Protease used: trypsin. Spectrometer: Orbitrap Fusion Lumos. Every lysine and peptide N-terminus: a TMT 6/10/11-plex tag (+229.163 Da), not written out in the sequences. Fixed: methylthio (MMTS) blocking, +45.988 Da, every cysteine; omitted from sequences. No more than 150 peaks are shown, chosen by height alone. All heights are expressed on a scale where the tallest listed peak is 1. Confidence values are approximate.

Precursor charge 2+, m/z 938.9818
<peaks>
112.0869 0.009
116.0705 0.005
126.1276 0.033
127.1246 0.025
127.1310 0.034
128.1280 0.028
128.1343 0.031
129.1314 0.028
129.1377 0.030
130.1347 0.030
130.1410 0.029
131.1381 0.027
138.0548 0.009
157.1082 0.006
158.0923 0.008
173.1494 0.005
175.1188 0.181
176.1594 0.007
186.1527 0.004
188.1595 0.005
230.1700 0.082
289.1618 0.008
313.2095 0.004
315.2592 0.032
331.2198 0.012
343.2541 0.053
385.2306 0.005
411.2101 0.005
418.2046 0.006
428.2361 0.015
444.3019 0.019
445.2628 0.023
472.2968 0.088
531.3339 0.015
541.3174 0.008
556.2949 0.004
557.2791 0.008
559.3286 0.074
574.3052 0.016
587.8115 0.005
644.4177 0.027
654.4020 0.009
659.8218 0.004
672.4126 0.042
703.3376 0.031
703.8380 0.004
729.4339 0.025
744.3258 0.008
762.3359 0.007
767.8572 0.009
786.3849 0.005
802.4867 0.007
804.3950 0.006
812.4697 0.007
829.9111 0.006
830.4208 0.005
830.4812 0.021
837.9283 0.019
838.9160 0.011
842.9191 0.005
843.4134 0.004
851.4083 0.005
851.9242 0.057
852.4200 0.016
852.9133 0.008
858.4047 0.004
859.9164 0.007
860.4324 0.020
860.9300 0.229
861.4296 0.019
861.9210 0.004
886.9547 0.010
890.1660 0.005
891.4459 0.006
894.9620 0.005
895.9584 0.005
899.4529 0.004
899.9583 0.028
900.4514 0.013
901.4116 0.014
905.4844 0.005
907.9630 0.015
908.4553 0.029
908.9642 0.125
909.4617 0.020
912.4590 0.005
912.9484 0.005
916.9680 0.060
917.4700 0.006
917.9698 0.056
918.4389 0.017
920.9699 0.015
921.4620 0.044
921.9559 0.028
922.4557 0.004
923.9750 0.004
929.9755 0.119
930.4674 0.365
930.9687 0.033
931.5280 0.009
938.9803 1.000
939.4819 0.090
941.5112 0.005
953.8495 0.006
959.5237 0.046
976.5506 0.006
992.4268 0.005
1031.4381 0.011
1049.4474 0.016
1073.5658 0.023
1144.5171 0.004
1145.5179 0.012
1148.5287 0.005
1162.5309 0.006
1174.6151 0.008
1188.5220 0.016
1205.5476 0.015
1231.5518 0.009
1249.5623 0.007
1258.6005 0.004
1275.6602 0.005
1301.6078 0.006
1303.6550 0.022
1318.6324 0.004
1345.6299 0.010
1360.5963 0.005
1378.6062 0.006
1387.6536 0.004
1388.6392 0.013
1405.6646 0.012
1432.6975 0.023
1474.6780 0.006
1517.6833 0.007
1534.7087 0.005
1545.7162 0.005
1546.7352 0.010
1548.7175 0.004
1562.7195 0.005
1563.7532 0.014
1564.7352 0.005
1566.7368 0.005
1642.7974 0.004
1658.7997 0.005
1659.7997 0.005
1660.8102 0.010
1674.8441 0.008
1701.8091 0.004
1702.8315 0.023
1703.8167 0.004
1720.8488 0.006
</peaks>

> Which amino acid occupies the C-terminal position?
Arginine, symbol R.

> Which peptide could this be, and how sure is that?
LQ[Deamidated]SIGTENTEENRR, 99%

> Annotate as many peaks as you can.
175.1188 y1
331.2198 y2
445.2628 y3
574.3052 y4
804.3950 y6
918.4389 y7
1148.5287 y9
1205.5476 y10
1318.6324 y11
659.8218 y11++
1405.6646 y12
1534.7087 y13
767.8572 y13++
343.2541 b1
472.2968 b2
559.3286 b3
672.4126 b4
729.4339 b5
830.4812 b6
959.5237 b7
1073.5658 b8
1174.6151 b9
1303.6550 b10
1432.6975 b11
1546.7352 b12
1702.8315 b13
851.9242 b13++
157.1082 y1-H2O
158.0923 y1-NH3
313.2095 y2-H2O
428.2361 y3-NH3
556.2949 y4-H2O
557.2791 y4-NH3
786.3849 y6-H2O
901.4116 y7-NH3
1188.5220 y10-NH3
1301.6078 y11-NH3
1387.6536 y12-H2O
1388.6392 y12-NH3
1517.6833 y13-NH3
541.3174 b3-H2O
654.4020 b4-H2O
812.4697 b6-H2O
941.5112 b7-H2O
842.9191 b13-H2O++
315.2592 a1
444.3019 a2
531.3339 a3
644.4177 a4
802.4867 a6
931.5280 a7
1275.6602 a10
1674.8441 a13
929.9755 prec-H2O++
930.4674 prec-NH3++
938.9803 prec++
112.0869 Imm-R-NH3
230.1700 cleaved tag
126.1276 reporter
127.1246 reporter
127.1310 reporter
128.1280 reporter
128.1343 reporter
129.1314 reporter
129.1377 reporter
130.1347 reporter
130.1410 reporter
131.1381 reporter
843.4134 b13-H2O++ 13C
852.4200 b13++ 13C
930.9687 prec-NH3++ 13C
939.4819 prec++ 13C

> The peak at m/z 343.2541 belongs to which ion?
m/z 343.2541, ion b1, the first residue (L), charge 1+.

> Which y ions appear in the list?
y1, y2, y3, y4, y6, y7, y9, y10, y11, y12 and y13.